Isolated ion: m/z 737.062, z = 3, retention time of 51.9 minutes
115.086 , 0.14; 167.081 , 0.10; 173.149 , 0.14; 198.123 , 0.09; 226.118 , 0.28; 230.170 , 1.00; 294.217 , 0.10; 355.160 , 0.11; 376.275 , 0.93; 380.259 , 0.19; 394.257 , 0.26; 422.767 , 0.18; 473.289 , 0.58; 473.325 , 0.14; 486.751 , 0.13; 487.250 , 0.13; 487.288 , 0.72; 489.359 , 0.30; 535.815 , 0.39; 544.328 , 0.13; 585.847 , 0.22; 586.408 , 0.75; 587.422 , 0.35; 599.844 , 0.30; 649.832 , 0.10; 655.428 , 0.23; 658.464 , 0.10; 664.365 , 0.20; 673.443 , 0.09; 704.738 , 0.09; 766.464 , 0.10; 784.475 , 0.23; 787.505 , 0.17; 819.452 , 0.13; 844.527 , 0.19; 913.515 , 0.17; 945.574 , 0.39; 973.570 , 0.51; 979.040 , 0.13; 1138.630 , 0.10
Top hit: [TMT6plex]-K[TMT6plex]AEGEPQEES[Phospho]PLK[TMT6plex] - 0.99
Chemical formula: C85[13C]12H161N19[15N]3O33P
Intensity explained: 76%
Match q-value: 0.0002
Protein's organism: Homo sapiens
Neutral mass: 2208.164 Da
Stretches of unproven order: E9-S10
Fragment matches:
y1+	376.275
y2+	489.359
y3+	586.408
b1+	587.422
b1++	294.217
b2+	658.464
b3+	787.505
b3++	394.257
b4+	844.527
b4++	422.767
b5+	973.570
b5++	487.288
b6++	535.815
b7++	599.844
b8++	664.365
y4-H3PO4+	655.428
y5-H3PO4+	784.475
y6-H3PO4+	913.515
y8-H3PO4+	1138.630
a5+	945.574
internal-PQ-CO	198.123
internal-PQ	226.118
internal-EPQ	355.160
cleaved tag	230.170

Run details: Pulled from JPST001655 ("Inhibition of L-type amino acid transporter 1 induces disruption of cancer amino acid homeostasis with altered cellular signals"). The biological source of the sample is Homo sapiens. The sample: material: biliary tract cancer cells; strain: KKU-100; time: 15 min; extract: Fe(III)-IMAC phosphopeptide enrichment. Proteins were digested with trypsin. These spectra were measured on Q Exactive.